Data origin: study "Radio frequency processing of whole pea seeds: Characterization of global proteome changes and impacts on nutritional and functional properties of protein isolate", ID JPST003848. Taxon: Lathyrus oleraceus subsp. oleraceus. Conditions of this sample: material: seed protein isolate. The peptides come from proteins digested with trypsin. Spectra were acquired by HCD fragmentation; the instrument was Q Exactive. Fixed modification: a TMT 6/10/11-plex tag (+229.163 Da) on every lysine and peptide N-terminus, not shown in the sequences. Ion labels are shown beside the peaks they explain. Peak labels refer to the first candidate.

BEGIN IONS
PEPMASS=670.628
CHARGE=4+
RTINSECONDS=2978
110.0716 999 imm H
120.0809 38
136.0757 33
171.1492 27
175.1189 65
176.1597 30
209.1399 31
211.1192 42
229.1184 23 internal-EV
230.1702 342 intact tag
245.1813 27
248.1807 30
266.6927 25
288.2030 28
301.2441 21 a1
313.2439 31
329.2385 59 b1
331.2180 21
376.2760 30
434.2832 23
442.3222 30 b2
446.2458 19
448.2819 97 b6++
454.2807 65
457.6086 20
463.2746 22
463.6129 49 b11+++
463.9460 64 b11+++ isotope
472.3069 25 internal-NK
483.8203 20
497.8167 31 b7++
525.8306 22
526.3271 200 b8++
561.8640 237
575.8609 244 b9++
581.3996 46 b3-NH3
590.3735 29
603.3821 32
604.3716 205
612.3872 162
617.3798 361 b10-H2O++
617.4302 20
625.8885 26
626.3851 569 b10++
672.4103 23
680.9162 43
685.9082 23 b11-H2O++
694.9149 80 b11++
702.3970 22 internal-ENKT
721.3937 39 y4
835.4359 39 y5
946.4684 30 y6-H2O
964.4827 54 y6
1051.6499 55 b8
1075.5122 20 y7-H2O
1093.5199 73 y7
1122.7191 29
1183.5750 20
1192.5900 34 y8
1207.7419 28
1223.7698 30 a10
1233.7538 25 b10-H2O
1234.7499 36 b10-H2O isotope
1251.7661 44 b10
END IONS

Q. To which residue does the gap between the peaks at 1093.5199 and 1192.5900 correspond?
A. gap=99.0701; residue=valine (V); residue mass=99.0684

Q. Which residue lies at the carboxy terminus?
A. Glutamate, i.e. E.

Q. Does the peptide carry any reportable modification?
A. Nope.

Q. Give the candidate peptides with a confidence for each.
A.
- VLRPAEVGVTHVVEENKTDE (confidence 90%)

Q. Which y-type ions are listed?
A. y4, y5, y6, y7 and y8.

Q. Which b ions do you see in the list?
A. b1, b2, b6, b7, b8, b9, b10 and b11.

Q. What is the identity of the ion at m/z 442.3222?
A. For m/z 442.3222, the assignment is b2: the first 2 residues (VL), charge 1+.